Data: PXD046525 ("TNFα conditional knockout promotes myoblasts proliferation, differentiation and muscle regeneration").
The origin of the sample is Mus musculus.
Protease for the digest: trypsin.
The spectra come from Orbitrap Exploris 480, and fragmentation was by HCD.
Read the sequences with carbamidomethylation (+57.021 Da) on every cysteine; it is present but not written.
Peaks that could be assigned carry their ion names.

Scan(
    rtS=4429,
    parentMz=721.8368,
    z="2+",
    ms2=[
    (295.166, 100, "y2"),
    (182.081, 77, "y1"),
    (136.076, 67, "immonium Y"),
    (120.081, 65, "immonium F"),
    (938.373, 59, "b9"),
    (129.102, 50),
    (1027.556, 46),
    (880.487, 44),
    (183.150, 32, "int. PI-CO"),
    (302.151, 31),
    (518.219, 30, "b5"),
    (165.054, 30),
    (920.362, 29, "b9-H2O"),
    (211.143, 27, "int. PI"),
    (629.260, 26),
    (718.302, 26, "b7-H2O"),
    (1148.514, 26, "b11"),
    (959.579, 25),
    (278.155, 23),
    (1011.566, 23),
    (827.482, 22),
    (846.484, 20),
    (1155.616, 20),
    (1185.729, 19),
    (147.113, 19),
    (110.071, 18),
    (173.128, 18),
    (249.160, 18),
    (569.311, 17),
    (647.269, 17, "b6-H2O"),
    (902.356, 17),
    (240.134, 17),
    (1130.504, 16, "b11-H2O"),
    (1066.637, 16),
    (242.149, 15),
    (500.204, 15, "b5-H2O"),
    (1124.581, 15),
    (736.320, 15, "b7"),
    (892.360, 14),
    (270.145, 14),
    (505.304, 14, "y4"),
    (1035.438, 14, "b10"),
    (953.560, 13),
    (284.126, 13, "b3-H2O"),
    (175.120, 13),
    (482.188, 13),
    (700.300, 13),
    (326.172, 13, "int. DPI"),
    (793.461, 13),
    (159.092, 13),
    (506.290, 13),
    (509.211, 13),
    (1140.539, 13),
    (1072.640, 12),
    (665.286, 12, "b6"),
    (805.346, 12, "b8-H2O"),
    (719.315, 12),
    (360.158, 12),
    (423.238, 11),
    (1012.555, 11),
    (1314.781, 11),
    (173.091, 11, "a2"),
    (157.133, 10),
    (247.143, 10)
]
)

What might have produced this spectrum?
EATESFASDPILY
P(correct): 99%

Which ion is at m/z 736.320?
The ion at m/z 736.320 is b7, corresponding to the first 7 residues (EATESFA), charge 1+.

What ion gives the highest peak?
Peak at m/z 295.166, assigned y2: the last 2 residues (LY), charge 1+.